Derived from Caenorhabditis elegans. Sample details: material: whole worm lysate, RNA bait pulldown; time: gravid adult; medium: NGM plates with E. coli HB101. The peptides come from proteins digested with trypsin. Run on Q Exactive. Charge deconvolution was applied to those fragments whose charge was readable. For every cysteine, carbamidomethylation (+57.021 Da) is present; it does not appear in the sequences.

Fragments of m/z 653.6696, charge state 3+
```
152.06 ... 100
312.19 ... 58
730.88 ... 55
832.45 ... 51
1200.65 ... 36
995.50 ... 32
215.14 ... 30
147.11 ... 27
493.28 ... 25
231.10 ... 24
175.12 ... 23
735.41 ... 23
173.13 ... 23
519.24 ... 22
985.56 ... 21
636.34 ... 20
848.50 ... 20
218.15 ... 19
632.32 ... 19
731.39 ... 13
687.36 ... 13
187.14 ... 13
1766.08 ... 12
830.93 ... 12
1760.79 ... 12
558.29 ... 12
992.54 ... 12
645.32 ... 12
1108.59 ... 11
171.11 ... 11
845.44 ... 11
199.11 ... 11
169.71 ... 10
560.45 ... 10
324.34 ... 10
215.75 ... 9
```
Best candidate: NPSSLSSDSVHLVNLAYR
Match confidence: probable, 90%
Molecular formula: C84H135N25O29; Calculated monoisotopic mass: 1957.9858 Da; Mass error: +0.6 ppm; Matched intensity: 26%; Backbone bonds with an ion: 8 of 17; Protein match: Helicase ATP-binding domain-containing protein (CELE_Y106G6D.5, A0A0K2WNK1)
Matched peaks:
y1	175.12
y8^2	493.28
y5	636.34
y12^2	687.36
y13^2	730.88
y6	735.41
y15^2	830.93
y7	848.50
y8	985.56